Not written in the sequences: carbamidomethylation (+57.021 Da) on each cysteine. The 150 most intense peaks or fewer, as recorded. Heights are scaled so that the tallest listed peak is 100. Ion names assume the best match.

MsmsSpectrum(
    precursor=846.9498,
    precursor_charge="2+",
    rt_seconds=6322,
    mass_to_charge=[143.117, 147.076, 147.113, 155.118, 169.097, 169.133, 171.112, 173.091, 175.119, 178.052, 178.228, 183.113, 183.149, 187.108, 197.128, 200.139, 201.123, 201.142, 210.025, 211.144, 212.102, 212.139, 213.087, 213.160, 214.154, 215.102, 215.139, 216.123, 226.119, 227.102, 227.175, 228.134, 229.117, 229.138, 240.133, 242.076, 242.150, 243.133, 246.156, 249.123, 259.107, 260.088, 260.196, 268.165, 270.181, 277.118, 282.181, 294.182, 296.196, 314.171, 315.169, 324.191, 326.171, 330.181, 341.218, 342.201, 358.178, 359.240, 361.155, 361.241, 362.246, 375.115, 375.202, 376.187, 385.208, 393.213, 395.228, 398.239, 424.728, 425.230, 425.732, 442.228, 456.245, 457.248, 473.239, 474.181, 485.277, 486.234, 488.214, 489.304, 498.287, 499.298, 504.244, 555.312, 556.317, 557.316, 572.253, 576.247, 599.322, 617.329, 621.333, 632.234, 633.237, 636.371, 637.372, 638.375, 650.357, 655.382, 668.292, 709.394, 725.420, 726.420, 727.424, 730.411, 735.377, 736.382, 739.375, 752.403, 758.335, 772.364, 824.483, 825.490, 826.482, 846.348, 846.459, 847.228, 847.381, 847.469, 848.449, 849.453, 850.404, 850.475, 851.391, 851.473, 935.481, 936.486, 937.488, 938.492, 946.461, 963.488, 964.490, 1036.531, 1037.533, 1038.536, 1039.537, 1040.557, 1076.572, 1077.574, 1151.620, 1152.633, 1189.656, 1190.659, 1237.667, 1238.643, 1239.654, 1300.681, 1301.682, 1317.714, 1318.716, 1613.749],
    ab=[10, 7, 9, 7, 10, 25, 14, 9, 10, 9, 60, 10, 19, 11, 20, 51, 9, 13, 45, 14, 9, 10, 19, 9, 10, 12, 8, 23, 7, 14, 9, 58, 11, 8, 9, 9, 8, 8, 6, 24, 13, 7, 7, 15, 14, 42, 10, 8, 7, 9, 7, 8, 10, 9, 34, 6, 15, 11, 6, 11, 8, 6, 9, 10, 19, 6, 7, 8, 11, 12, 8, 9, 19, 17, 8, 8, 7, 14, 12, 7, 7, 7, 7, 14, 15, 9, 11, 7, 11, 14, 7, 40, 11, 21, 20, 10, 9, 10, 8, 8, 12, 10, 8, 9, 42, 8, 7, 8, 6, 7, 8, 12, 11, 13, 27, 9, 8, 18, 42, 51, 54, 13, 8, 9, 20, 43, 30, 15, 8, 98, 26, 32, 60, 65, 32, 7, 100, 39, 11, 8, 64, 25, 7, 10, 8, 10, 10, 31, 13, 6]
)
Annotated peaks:
- 175.12: y1 +R
- 246.16: y2 +A
- 359.24: y3 +I
- 621.33: y5 +FD
- 735.38: y6 +N
- 850.40: y7 +D
- 963.49: y8 +I
- 1076.57: y9 +L
- 1189.66: y10 +L
- 1317.71: y11 +Q
- 277.12: b2 +EF
- 376.19: b3 +V
- 504.24: b4 +Q
- 617.33: b5 +L
- 730.41: b6 +L
- 946.46: y8-NH3
- 473.24: y8-H2O++
- 1300.68: y11-NH3
- 650.36: y11-H2O++
- 259.11: b2-H2O
- 358.18: b3-H2O
- 486.23: b4-H2O
- 599.32: b5-H2O
- 825.49: b7-H2O
- 249.12: a2
- 341.22: internal VQL
- 342.20: internal LID
- 375.20: internal FVQ
- 456.25: internal LIDN
- 736.38: y6 iso1
- 964.49: y8 iso1
- 1077.57: y9 iso1
- 1190.66: y10 iso1
- 1301.68: y11-NH3 iso1
- 1318.72: y11 iso1
Match: EFVQLLIDNFDIAR
Estimated confidence: 99%
Modified residues: none; Bonds covered: 11 of 13; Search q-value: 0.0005; Precursor neutral mass: 1691.885 Da; Order taken from the database: E1-F2, F10-D11

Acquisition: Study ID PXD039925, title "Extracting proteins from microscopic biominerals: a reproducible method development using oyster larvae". This one is from Magallana hongkongensis. Experimental condition: material: larval shell; time: larva. Digest: trypsin. Acquisition: HCD on Orbitrap Fusion Lumos.